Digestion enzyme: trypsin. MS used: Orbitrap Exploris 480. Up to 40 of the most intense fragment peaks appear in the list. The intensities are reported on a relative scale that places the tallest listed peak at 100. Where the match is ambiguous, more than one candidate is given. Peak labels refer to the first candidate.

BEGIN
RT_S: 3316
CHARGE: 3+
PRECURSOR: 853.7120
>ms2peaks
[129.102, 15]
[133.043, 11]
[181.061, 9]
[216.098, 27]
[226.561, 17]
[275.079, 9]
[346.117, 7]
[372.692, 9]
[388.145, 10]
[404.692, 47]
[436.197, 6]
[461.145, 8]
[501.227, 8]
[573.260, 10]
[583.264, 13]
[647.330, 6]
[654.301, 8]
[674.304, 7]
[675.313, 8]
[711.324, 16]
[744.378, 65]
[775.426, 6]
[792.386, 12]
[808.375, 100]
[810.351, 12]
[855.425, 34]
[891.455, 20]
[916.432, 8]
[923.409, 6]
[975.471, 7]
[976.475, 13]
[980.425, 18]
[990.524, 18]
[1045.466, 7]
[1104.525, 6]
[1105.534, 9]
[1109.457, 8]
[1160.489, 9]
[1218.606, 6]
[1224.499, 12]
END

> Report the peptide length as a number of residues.
23 residues.

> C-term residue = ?
Arginine [R].

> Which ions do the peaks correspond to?
808.375  y(7)
744.378  y(7)-CH4SO
404.692  y(7)^2
216.098  b(2)
891.455  b(8)
980.425  y(9)
990.524  b(9)
711.324  y(6)
583.264  y(4)
1224.499  y(11)
792.386  b(7)
810.351  b(15)-NH3^2
133.043  imm(C(cam))
388.145  b(4)
372.692  y(7)-CH4SO^2
275.079  internal C[+57.0215]N
1160.489  y(11)-CH4SO
501.227  b(5)
461.145  internal C[+57.0215]NAD
654.301  y(5)
916.432  y(9)-CH4SO
1109.457  y(10)
1045.466  y(10)-CH4SO
346.117  internal C[+57.0215]NA
923.409  y(8)
436.197  y(3)

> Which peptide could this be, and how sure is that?
- SQGDIKYVVC[+57.0215]NADEGDPGAFM[+15.9949]NR (confidence 99%)

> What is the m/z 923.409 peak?
The signal at m/z 923.409 is annotated y(8): the last 8 residues (DPGAFMNR), charge 1+.

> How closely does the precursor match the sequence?
theoretical_mz=853.7128; error=-0.9 ppm.

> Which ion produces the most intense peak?
The m/z 808.375 peak is y(7), meaning the last 7 residues (PGAFMNR), charge 1+.

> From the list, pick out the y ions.
y3, y4, y5, y6, y7, y8, y9, y10 and y11.